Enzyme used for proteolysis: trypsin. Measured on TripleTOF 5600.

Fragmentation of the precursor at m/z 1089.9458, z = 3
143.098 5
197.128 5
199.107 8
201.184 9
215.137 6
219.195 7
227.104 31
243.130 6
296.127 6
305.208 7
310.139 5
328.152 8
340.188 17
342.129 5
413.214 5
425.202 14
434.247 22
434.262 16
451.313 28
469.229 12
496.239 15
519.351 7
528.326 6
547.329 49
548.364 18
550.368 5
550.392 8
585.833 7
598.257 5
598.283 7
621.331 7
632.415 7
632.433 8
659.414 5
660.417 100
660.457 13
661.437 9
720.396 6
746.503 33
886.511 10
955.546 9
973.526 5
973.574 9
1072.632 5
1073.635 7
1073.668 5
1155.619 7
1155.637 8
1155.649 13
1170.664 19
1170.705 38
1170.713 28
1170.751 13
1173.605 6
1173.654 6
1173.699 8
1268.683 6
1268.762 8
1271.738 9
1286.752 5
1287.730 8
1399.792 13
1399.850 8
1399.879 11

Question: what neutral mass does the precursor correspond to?
3266.816 Da, from (m/z − 1.00728) × 3.

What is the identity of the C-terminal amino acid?
Lysine, written K.

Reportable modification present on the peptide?
Yes, the peptide bears an iTRAQ 8-plex tag on the N-terminus and an iTRAQ 8-plex tag on K24.

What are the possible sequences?
[iTRAQ8plex]-ELIPESVTIIPELEETPPTEPVVK[iTRAQ8plex] (prob. 99%)

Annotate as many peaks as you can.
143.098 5 ?
197.128 5 int(PV)
199.107 8 int(TP)
201.184 9 ?
215.137 6 int(TI)
219.195 7 ?
227.104 31 int(PE)
243.130 6 int(EL)
296.127 6 ?
305.208 7 tag ion
310.139 5 int(ETP-18)
328.152 8 int(ETP)
340.188 17 int(IPE)
342.129 5 ?
413.214 5 ?
425.202 14 int(ETPP)
434.247 22 ?
434.262 16 b1
451.313 28 y1
469.229 12 int(PELE)
496.239 15 ?
519.351 7 a2
528.326 6 y7-18(2+)
547.329 49 b2
548.364 18 ?
550.368 5 ?
550.392 8 y2
585.833 7 y8(2+)
598.257 5 ?
598.283 7 ?
621.331 7 ?
632.415 7 ?
632.433 8 a3
659.414 5 ?
660.417 100 b3
660.457 13 ?
661.437 9 ?
720.396 6 ?
746.503 33 y4
886.511 10 b5
955.546 9 b6-18
973.526 5 ?
973.574 9 b6
1072.632 5 b7
1073.635 7 y7
1073.668 5 ?
1155.619 7 ?
1155.637 8 ?
1155.649 13 b8-18
1170.664 19 ?
1170.705 38 y8
1170.713 28 ?
1170.751 13 ?
1173.605 6 ?
1173.654 6 b8
1173.699 8 ?
1268.683 6 ?
1268.762 8 b9-18
1271.738 9 y9
1286.752 5 b9
1287.730 8 ?
1399.792 13 ?
1399.850 8 b10
1399.879 11 ?

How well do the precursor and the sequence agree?
Theory gives m/z 1089.9527; the error is then -6.3 ppm.

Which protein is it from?
Root-knot resistance protein (DS421_19g650280, A0A6B9V813), residues 114 to 137 (other genes whose proteins hold it: 1).

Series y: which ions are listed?
y1, y2, y4, y7, y8 and y9.

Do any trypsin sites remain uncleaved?
None.